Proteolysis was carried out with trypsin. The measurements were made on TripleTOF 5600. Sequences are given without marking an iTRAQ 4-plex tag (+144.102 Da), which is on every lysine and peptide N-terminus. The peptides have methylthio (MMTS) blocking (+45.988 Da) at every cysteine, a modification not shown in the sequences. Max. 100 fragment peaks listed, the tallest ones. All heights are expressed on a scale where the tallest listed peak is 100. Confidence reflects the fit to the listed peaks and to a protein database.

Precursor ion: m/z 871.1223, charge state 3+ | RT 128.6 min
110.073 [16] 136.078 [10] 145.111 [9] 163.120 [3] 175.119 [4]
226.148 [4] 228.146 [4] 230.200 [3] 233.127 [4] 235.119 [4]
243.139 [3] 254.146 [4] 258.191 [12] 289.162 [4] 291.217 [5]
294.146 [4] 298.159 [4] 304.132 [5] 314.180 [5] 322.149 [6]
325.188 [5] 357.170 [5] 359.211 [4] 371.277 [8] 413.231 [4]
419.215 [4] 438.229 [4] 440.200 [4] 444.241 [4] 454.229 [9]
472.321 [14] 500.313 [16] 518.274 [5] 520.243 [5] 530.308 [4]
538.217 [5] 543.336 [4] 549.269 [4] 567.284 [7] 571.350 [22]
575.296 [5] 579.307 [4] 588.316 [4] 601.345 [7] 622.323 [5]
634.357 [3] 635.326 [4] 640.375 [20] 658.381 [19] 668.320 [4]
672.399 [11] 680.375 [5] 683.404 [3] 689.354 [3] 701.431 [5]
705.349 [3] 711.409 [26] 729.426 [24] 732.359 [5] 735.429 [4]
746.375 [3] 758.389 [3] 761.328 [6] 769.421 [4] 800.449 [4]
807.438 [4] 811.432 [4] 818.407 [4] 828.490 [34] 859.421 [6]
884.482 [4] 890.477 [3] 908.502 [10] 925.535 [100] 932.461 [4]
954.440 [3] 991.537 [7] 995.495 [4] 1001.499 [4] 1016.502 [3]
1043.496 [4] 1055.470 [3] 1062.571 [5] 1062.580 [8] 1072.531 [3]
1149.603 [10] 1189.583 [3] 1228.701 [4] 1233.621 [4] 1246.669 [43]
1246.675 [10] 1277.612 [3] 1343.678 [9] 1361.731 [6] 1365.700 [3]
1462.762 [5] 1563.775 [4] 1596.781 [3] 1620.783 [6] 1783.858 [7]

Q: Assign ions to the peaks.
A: [(925.535, "y9"), (828.490, "b7"), (711.409, "b6-H2O"), (729.426, "b6"), (571.350, "b4"), (640.375, "b5-H2O"), (658.381, "b5"), (500.313, "b3"), (110.073, "immonium H"), (472.321, "y4"), (258.191, "b1"), (672.399, "y6"), (1246.675, "y12"), (1149.603, "b10"), (136.078, "immonium Y"), (908.502, "y9-NH3"), (1343.678, "y13-H2O"), (454.229, "internal PGVAE"), (371.277, "b2"), (1062.580, "y10"), (991.537, "b8"), (1783.858, "b16"), (322.149, "internal PSH"), (1361.731, "y13"), (701.431, "a6"), (1462.762, "b13"), (175.119, "y1"), (228.146, "y2-H2O"), (235.119, "internal HP"), (254.146, "internal PGV"), (1228.701, "y12-H2O"), (1563.775, "y15"), (230.200, "a1"), (1365.700, "b12")]

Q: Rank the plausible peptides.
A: LLEASAVYGTTDPSHPGVAELLAR - 99%

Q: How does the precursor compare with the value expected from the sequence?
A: The error is -12.4 ppm, given a calculated m/z of 871.1331.